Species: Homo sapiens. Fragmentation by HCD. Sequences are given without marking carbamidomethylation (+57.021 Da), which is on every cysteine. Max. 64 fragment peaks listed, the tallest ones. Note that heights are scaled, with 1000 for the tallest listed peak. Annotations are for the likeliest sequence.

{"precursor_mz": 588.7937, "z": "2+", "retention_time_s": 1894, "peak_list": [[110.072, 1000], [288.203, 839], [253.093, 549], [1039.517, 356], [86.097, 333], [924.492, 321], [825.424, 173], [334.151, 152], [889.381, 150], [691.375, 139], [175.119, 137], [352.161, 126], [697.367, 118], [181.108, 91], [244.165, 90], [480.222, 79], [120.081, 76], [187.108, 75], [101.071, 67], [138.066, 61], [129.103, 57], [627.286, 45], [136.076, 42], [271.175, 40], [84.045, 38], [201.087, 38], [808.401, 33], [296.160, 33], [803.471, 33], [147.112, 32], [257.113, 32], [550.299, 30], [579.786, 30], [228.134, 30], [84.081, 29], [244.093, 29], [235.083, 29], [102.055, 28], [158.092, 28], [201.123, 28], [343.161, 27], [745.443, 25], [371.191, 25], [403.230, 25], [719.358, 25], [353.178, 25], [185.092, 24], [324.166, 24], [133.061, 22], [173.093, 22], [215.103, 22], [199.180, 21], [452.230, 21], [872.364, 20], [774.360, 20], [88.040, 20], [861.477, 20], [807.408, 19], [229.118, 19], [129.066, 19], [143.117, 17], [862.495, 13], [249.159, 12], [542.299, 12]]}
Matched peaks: y1 +R at 175.12, y2 +L at 288.20, y3 +D at 403.23, y4 +F at 550.30, y5 +F at 697.37, y6 +Q at 825.42, y7 +V at 924.49, y8 +D at 1039.52, b2 +HD at 253.09, b3 +V at 352.16, b4 +Q at 480.22, b5 +F at 627.29, b6 +F at 774.36, b7 +D at 889.38, y1-NH3 at 158.09, y2-NH3 at 271.18, y6-H2O at 807.41, y6-NH3 at 808.40, b2-H2O at 235.08, b3-H2O at 334.15, b7-NH3 at 872.36, a3 at 324.17, prec-H2O^2 at 579.79, int. DV-CO at 187.11, int. DL-CO at 201.12, int. DV at 215.10, int. VQ at 228.13, int. DL at 229.12, int. DVQ at 343.16, Q-NH3 immonium at 84.05, L/I immonium at 86.10, D immonium at 88.04, Q immonium at 101.07, H immonium at 110.07, F immonium at 120.08
Top candidate: HDVQFFDLR (confidence 99%)
Share of listed intensity explained: 83% | Cleavages seen: 8 of 8 | Protein: Chaperone Ric-8A (RIC8A, Q9NPQ8) | Position in protein: 158-166 | Neutral mass: 1175.573 Da | Order not fixed by the main ion series: none